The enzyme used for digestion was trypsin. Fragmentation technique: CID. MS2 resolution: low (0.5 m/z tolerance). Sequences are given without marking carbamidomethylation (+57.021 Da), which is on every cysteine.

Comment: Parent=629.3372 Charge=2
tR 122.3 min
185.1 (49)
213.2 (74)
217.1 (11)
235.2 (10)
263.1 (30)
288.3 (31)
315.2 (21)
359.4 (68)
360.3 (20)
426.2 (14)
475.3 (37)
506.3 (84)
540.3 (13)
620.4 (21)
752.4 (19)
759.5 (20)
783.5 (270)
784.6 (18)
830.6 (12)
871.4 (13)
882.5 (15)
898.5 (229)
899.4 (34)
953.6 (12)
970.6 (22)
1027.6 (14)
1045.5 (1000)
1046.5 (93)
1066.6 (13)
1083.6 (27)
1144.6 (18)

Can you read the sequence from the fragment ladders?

The precursor ion at m/z 629.3372 carries charge 2+, so its neutral mass is 1256.660 Da.

y ladder as read from the C-terminus, with water plus a proton (19.018) as the base:
y2 288.3: +269.3 = a gap that could be L/I + R
y3 359.4: +71.1 = A
y4 506.3: +146.9 = F
y6 783.5: +277.2 = a gap that could be N + Y
y7 898.5: +115.0 = D
y8 1045.5: +147.0 = F
Delta mass, final y ion to intact peptide (MH+): 212.2 = a gap that could be D + P, or L/I + V

b ladder (N-terminus first), start = proton (1.007):
b2 213.2: +212.2 = a gap that could be D + P, or L/I + V
b4 475.3: +262.1 = a gap that could be D + F, or D + M(+15.99), or M + M, or V + Y
b6 752.4: +277.1 = a gap that could be N + Y
b8 970.6: +218.2 = a gap that could be A + F, or A + M(+15.99), or M + S
b9 1083.6: +113.0 = L/I
How far from the last b ion to MH+ minus water? 156.1 = R

The steps fix (212.2 Da)FD(277.1 Da)FALR, where a mass stands for residues that they leave open. Each L may be isoleucine.

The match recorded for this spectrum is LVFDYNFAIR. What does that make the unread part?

Gap 212.2 -> LV (212.152)
Gap 277.1 -> YN (277.106)
Whole peptide: calculated 1256.655 Da, measured 1256.660.

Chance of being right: 0.99
Peak identities: 288.3 [y2], 359.4 [y3], 506.3 [y4], 783.5 [y6], 898.5 [y7], 1045.5 [y8], 213.2 [b2], 475.3 [b4], 752.4 [b6], 970.6 [b8], 1083.6 [b9], 1027.6 [y8-H2O], 882.5 [b7-NH3], 1066.6 [b9-NH3], 185.1 [a2], 784.6 [y6 isotope], 1046.5 [y8 isotope]